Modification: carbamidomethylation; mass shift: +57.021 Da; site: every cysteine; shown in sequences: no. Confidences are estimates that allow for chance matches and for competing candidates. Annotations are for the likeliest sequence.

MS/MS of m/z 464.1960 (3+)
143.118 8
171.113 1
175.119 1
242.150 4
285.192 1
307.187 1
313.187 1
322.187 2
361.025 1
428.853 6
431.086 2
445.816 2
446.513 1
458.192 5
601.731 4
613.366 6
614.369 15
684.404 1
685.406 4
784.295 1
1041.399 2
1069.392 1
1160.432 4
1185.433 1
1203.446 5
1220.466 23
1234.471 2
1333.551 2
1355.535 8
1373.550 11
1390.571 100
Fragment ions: 143.118 is a(2)+; 171.113 is b(2)+; 175.119 is y(1)+; 322.187 is y(2)+; 458.192 is precursor-H2O+++; 601.731 is y(9)-H2O++; 1041.399 is a(9)+; 1069.392 is b(9)+; 1203.446 is y(9)-NH3+; 1220.466 is y(9)+; 1333.551 is y(10)+; 1390.571 is precursor+
Assignment: GISQEQMQEFR + a calcium ion in place of two protons (+37.947 Da) (site open), 0.40
Neutral mass: 1389.566 Da

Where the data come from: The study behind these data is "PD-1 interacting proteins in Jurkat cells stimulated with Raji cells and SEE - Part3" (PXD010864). The sample was prepared from Homo sapiens. Affinity purification-mass spectrometry of Twin-Strep-tagged PD-1 expressed in Jurkat T cells to define the PD-1 interactome after contact with Raji B cells, with or without PD-L1 and the superantigen SEE. Cells were lysed before or 2 and 5 min after contact, with untagged PD-1 Jurkat cells as specificity controls, in three biological replicates. The runs here are peak lists from data-dependent runs used for spectral library building. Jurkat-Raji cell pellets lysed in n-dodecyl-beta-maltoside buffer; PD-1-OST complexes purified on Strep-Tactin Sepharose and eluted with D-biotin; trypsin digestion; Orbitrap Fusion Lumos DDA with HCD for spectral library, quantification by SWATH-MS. Digestion enzyme: trypsin. Instrument for these spectra: Orbitrap Fusion Lumos. The peak lists were processed by MaxQuant, which moves fragments of known charge to their 1+ m/z.